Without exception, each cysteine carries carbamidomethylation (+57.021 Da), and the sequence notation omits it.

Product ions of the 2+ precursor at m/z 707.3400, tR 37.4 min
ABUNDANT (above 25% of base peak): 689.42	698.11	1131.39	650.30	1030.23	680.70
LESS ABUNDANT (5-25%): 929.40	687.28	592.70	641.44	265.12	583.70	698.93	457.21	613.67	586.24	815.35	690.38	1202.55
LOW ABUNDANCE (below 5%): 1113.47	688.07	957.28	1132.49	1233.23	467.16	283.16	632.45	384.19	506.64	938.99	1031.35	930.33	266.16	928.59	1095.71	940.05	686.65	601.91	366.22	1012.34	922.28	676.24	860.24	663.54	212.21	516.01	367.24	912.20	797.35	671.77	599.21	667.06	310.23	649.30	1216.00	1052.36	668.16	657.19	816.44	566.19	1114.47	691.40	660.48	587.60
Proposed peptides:
1. NPATTNQTEFER(+6) - confident
PTMs: a heavy SILAC label on R12 | Monoisotopic mass: 1412.6628 Da | Bond coverage: 10 of 11 | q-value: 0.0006 | Taxon: Mus musculus | Neutral mass: 1412.665 Da | Order taken from the database: E11-R12
What each peak is: 265.12 (b3-18), 283.16 (b3), 310.23 (y2), 366.22 (b4-18), 384.19 (b4), 457.21 (y3), 467.16 (b5-18), 586.24 (y4), 592.70 (y10-18(2+)), 599.21 (b6), 601.91 (y10(2+)), 641.44 (y11-18(2+)), 650.30 (y11(2+)), 687.28 (y5), 698.11 (parent-18(2+)), 797.35 (y6-18), 815.35 (y6), 816.44 (y6 13C), 929.40 (y7), 930.33 (y7 13C), 957.28 (b9), 1012.34 (y8-18), 1113.47 (y9-18), 1131.39 (y9), 1132.49 (y9 13C), 1202.55 (y10)

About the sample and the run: The sample under study is from Mus musculus. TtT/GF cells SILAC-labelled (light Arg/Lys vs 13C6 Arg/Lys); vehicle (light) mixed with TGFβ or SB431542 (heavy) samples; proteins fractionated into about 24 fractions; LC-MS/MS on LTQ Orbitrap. Recorded for this sample: strain: TtT/GF; material: cultured cells; silac mix: vehicle (light) and TGFβ (heavy); fraction: fraction 5. Protease for the digest: trypsin. Acquired on LTQ Orbitrap. Fragment m/z values are accurate only to about 0.5.